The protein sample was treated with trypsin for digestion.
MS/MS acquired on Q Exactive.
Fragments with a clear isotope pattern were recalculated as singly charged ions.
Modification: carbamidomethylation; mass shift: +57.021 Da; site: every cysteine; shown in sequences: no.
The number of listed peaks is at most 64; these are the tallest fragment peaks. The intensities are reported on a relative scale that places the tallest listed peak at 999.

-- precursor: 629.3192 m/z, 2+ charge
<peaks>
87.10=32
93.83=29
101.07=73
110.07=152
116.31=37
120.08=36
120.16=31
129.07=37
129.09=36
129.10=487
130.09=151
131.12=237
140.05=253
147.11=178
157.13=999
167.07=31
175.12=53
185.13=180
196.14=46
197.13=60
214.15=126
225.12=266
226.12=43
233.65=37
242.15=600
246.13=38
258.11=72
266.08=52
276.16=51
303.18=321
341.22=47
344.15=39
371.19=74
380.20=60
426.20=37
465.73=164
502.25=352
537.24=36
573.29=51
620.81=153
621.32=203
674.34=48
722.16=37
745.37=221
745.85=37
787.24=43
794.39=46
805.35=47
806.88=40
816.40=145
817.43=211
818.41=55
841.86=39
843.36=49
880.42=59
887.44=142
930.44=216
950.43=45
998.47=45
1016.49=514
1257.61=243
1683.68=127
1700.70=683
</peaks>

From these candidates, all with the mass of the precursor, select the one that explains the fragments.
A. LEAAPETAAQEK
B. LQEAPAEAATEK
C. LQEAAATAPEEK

Pick C, LQEAAATAPEEK. For the b and y ions, the match counts are 2 for A, 7 for B and 11 for C.

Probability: 99%
Identified fragments: y1 at 147.11, y2 at 276.16, y4 at 502.25, y5 at 573.29, y6 at 674.34, y7 at 745.37, y8 at 816.40, y9 at 887.44, y10 at 1016.49, b2 at 242.15, b3 at 371.19, y1-H2O at 129.10, y1-NH3 at 130.09, y10-H2O at 998.47, b2-NH3 at 225.12, a2 at 214.15, precursor-NH3++ at 620.81, Imm-Q at 101.07